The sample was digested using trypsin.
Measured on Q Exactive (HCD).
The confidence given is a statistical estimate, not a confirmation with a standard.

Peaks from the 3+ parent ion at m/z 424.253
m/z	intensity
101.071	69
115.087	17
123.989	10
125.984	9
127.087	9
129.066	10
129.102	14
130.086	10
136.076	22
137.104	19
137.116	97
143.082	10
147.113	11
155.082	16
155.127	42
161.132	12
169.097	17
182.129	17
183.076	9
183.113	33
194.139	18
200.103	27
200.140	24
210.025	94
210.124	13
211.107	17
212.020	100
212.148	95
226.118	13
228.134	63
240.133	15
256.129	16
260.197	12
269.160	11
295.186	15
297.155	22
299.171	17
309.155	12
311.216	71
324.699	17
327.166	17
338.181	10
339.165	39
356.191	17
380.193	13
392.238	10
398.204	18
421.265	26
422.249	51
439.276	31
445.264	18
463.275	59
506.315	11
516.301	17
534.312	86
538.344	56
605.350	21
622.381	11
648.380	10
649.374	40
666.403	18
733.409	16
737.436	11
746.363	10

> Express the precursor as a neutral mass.
Subtract 1.00728 from the m/z and multiply the result by 3: 1269.737 Da.

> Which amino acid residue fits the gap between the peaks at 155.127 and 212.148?
The spacing of 57.021 matches glycine (G), whose residue mass is 57.021.

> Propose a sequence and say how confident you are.
* K[Label:13C(6)15N(2)]TGPAAAQVQVGK[Label:13C(6)15N(2)] (prob. 99%)

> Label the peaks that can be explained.
137.116: y1-H2O
212.148: y2
534.312: b6
311.216: y3
101.071: Imm-Q
463.275: b5
538.344: y5
422.249: y4-NH3
155.127: y1
649.374: y6-NH3
439.276: y4
421.265: y4-H2O
297.155: internal GPAA
605.350: b7
194.139: y2-H2O
445.264: b5-H2O
666.403: y6
327.166: internal TGPA
356.191: internal QVQ
516.301: b6-H2O
299.171: internal AQV
733.409: b8
256.129: internal TGP
295.186: b3
240.133: internal PAA
226.118: internal GPA
506.315: a6
737.436: y7
392.238: b4

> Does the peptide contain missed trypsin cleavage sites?
Missed sites: 0.

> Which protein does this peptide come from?
Treacle protein (TCOF1, Q13428), residues 458 to 470.

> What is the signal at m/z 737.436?
At m/z 737.436: y7, corresponding to the last 7 residues (AQVQVGK), charge 1+.

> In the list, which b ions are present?
b3, b4, b5, b6, b7 and b8.